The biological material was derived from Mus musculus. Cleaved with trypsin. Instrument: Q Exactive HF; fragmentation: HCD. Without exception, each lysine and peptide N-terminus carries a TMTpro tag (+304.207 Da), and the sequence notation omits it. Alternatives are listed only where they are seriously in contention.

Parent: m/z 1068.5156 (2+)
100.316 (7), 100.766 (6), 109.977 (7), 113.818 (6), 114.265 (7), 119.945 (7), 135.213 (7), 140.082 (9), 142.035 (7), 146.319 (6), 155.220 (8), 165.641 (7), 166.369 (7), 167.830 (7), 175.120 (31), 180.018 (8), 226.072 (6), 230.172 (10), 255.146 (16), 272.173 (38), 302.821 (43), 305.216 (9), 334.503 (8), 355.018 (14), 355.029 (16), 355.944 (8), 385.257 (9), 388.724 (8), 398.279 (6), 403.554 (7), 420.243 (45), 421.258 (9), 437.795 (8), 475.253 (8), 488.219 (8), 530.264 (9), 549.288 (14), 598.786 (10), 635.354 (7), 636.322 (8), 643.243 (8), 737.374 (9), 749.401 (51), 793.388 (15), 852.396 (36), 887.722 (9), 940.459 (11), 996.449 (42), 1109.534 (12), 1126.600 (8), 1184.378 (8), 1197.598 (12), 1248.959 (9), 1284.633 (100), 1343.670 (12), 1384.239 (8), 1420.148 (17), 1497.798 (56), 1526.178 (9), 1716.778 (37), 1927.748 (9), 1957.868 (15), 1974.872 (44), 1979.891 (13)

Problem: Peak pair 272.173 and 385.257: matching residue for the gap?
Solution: Difference 113.084, in line with leucine or isoleucine (L/I) (residue mass 113.084).

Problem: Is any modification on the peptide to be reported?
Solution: No, nothing to report.

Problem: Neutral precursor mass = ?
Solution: With 1.00728 as the proton mass, (m/z − 1.00728) × 2 = 2135.017 Da.

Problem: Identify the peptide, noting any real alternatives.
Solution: DESTDSGLSMSSYSIPR
Reliability: confident, 99%

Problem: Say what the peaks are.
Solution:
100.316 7 ?
100.766 6 ?
109.977 7 ?
113.818 6 ?
114.265 7 ?
119.945 7 ?
135.213 7 ?
140.082 9 ?
142.035 7 ?
146.319 6 ?
155.220 8 ?
165.641 7 ?
166.369 7 ?
167.830 7 ?
175.120 31 y1
180.018 8 ?
226.072 6 ?
230.172 10 ?
255.146 16 y2-NH3
272.173 38 y2
302.821 43 ?
305.216 9 tag ion
334.503 8 ?
355.018 14 ?
355.029 16 ?
355.944 8 ?
385.257 9 y3
388.724 8 ?
398.279 6 ?
403.554 7 ?
420.243 45 b1
421.258 9 ?
437.795 8 ?
475.253 8 ?
488.219 8 ?
530.264 9 ?
549.288 14 b2
598.786 10 ?
635.354 7 y5
636.322 8 b3
643.243 8 ?
737.374 9 b4
749.401 51 ?
793.388 15 ?
852.396 36 b5
887.722 9 ?
940.459 11 y8
996.449 42 b7
1109.534 12 b8
1126.600 8 ?
1184.378 8 ?
1197.598 12 y11
1248.959 9 ?
1284.633 100 y12
1343.670 12 ?
1384.239 8 ?
1420.148 17 ?
1497.798 56 ?
1526.178 9 ?
1716.778 37 y16
1927.748 9 ?
1957.868 15 ?
1974.872 44 ?
1979.891 13 ?

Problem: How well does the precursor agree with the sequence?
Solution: The computed m/z is 1068.5079; the error is therefore +7.2 ppm.

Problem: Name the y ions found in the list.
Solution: y1, y2, y3, y5, y8, y11, y12 and y16.

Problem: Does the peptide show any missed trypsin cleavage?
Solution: No missed sites.

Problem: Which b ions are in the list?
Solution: b1, b2, b3, b4, b5, b7 and b8.